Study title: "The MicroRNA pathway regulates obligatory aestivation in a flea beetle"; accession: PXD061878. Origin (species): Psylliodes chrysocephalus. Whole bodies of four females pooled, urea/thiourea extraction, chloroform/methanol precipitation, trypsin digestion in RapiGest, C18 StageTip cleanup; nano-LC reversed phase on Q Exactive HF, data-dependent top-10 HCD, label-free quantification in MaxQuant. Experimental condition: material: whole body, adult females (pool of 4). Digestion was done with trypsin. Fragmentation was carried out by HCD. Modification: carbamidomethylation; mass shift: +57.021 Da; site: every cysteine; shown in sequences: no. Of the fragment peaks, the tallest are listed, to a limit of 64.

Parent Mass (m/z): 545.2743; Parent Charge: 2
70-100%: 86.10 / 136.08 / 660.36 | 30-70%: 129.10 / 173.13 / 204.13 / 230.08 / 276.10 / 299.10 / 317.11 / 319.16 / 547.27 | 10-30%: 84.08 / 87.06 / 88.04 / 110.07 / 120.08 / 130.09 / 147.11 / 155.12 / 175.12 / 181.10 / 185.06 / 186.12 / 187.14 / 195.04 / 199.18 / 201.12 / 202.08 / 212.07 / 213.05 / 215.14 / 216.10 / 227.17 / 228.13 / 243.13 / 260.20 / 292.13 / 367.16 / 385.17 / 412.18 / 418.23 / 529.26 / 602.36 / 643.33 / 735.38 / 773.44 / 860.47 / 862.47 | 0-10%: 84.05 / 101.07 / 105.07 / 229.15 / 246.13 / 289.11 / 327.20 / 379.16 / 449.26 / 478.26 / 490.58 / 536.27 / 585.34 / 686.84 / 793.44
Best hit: DNSIIEVDGK
Probability correct: 99%
Mass error: -0.8 ppm; Matched intensity: 66%; Cleavages seen: 8 of 9; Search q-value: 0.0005; Taxon: Psylliodes chrysocephalus; Residues the ladder does not order: D1-N2
Labelled peaks:
660.36 y6+
86.10 immonium L/I
230.08 b2+
129.10 y1-H2O+
299.10 b3-H2O+
204.13 y2+
547.27 y5+
317.11 b3+
319.16 y3+
173.13 internal SI-CO
418.23 y4+
860.47 y8+
147.11 y1+
201.12 internal SI
199.18 internal II-CO
84.08 immonium K-NH3
773.44 y7+
202.08 a2+
243.13 internal IE
212.07 b2-H2O+
213.05 b2-NH3+
186.12 y2-H2O+
87.06 immonium N
88.04 a1+
412.18 b4-H2O+
215.14 internal IE-CO
643.33 y6-NH3+
130.09 y1-NH3+
227.17 internal II
529.26 y5-H2O+
84.05 immonium E-H2O
289.11 a3+
536.27 p-H2O++